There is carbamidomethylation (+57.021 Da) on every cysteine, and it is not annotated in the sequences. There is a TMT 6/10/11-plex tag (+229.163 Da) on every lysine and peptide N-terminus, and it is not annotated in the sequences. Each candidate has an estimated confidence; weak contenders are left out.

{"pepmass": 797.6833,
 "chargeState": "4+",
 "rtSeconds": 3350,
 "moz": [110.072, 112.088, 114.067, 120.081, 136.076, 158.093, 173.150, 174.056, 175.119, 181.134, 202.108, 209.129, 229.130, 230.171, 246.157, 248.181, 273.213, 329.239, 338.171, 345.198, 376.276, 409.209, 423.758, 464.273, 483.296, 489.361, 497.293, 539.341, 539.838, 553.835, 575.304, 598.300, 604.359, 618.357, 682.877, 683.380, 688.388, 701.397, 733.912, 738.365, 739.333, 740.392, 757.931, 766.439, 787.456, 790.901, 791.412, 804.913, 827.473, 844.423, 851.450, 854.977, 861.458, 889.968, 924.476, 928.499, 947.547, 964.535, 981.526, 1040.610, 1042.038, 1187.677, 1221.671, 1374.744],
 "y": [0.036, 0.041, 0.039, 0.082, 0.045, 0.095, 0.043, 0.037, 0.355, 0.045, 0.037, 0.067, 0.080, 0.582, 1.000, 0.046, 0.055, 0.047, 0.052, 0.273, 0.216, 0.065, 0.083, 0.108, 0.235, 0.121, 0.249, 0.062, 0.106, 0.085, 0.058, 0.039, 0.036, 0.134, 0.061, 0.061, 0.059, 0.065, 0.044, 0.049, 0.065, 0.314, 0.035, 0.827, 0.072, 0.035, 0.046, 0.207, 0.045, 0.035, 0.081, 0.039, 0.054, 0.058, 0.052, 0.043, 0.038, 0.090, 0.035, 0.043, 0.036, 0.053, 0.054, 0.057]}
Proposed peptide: DKSGFIEEDELGSILKGFSSDAR
Posterior probability: 99%
Chemical formula: C132[13C]12H230N31[15N]3O46
Precursor error: +0.7 ppm
Intensity explained: 55%
Bonds covered: 13 of 22
Protein: Parvalbumin alpha (Pvalb, P32848)
Protein positions: 54-76
Organism: Mus musculus
Labelled peaks:
Imm-R-NH3: 112.088
Imm-F: 120.081
y1-NH3: 158.093
y1: 175.119
y2-NH3: 229.130
tag ion: 230.171
y2: 246.157
b1: 345.198
b4++: 423.758
b5++: 497.293
b6++: 553.835
b7++: 618.357
b8++: 682.877
b8++ isotope: 683.380
y12++: 733.912
y7: 739.333
b9++: 740.392
b10++: 804.913
y14++: 854.977
b11++: 861.458
b12++: 889.968
b13-H2O++: 924.476
b21+++: 981.526

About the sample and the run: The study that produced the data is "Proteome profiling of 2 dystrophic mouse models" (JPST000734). Derived from Mus musculus. Recorded for this sample: strain: C57BL/6 background; material: tibialis anterior muscle; health: mixed: healthy and Duchenne muscular dystrophy models; multiplexed genotypes: wild type, mdx, mdx52 (3 mice each); fraction: IEF fraction 36. Peptides were generated by digestion with trypsin. Instrument: Q Exactive; fragmentation: HCD.